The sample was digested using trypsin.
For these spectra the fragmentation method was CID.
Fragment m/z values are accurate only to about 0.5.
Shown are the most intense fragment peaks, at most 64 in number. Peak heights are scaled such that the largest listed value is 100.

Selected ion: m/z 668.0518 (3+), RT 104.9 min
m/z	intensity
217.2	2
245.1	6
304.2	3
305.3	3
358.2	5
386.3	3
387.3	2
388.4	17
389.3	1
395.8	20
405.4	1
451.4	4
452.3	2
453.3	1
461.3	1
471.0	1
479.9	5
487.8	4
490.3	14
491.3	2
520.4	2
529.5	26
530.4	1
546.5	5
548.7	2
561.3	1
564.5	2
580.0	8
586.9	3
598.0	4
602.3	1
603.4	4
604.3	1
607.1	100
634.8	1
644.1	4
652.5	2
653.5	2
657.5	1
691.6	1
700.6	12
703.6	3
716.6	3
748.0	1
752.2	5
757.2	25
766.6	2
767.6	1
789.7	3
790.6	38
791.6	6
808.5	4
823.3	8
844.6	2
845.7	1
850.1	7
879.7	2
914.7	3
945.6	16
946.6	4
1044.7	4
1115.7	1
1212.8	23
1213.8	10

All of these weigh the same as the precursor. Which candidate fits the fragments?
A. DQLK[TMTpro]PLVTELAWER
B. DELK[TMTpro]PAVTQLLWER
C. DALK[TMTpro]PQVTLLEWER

Option B. The number of matched b and y ions is 13 for A, 24 for B and 9 for C.

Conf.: high, 99%
Peak annotations: 607.1 is y10++ | 790.6 is b4 | 529.5 is b7++ | 757.2 is b11++ | 1212.8 is y10 | 395.8 is b4++ | 945.6 is y7 | 490.3 is y3 | 700.6 is b10++ | 1213.8 is y10 isotope | 823.3 is y11++ | 580.0 is b8++ | 850.1 is b12++ | 245.1 is b2 | 791.6 is b4 isotope | 358.2 is b3 | 479.9 is b6++ | 603.4 is y4 | 644.1 is b9++ | 1044.7 is y8 | 946.6 is y7 isotope | 598.0 is y10-H2O++ | 716.6 is y5 | 304.2 is y2 | 914.7 is b13++ | 879.7 is y12++ | 844.6 is y6 | 491.3 is y3 isotope | 604.3 is y4 isotope